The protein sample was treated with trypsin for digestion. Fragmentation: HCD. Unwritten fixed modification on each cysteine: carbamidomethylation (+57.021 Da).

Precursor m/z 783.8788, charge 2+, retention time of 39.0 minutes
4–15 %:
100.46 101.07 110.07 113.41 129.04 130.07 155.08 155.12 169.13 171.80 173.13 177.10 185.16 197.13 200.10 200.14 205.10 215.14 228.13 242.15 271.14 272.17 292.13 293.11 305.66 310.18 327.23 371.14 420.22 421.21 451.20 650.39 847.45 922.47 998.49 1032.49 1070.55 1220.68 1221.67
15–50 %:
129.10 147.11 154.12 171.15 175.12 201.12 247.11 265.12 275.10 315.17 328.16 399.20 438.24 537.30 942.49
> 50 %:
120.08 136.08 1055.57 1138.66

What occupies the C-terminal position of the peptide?
The residue is lysine (K).

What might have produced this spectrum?
EYGFQYELVQYK
Confidence: very strong, 99%
Not ruled out: -

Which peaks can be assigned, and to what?
101.07: Q immonium
120.08: F immonium
129.10: y1-18
136.08: Y immonium
147.11: y1
265.12: a2
275.10: b2-18
293.11: b2
310.18: y2
420.22: y3-18
421.21: y3-17
438.24: y3
537.30: y4
650.39: y5
942.49: y7
1070.55: y8

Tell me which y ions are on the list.
y1, y2, y3, y4, y5, y7 and y8.

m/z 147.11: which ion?
The peak at m/z 147.11 is y1: the last residue (K), charge 1+.

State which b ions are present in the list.
b2.

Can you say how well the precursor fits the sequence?
Theory gives m/z 783.8774; the error is then +1.8 ppm.